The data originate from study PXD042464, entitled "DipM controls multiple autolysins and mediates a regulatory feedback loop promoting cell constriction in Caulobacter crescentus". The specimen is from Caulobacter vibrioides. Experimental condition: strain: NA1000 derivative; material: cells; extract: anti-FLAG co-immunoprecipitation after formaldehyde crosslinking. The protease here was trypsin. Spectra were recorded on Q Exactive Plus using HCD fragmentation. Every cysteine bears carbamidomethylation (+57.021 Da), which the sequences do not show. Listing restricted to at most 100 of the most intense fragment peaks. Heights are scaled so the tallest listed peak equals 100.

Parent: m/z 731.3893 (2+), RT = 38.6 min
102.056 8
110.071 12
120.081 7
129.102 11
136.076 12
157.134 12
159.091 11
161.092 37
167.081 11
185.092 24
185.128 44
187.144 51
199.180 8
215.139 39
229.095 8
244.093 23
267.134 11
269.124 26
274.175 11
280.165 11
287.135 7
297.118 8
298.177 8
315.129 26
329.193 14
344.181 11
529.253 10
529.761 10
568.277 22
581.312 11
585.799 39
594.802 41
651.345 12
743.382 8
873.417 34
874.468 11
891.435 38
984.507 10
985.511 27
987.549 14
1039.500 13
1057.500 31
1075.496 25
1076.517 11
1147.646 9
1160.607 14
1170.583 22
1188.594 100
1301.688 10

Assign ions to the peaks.
161.092 (y2+ +AA), 274.175 (y3+ +I), 1147.646 (y11+), 244.093 (b3+ +EGG), 315.129 (b4+ +A), 568.277 (b6+ +PR), 891.435 (b9+ +PPE), 1075.496 (b11+ +PS), 1188.594 (b12+ +L), 594.802 (b12++), 1301.688 (b13+ +I), 651.345 (b13++), 297.118 (b4-H2O+), 873.417 (b9-H2O+), 1057.500 (b11-H2O+), 529.253 (b11-H2O++), 1170.583 (b12-H2O+), 585.799 (b12-H2O++), 102.056 (a1+), 287.135 (a4+), 1160.607 (a12+), 157.134 (int. IA-CO), 167.081 (int. PS-H2O), 185.092 (int. PS), 185.128 (int. IA), 280.165 (int. PSL-H2O), 298.177 (int. PSL)

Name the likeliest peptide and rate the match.
- EGGAPRPPEPSLIAA (0.99)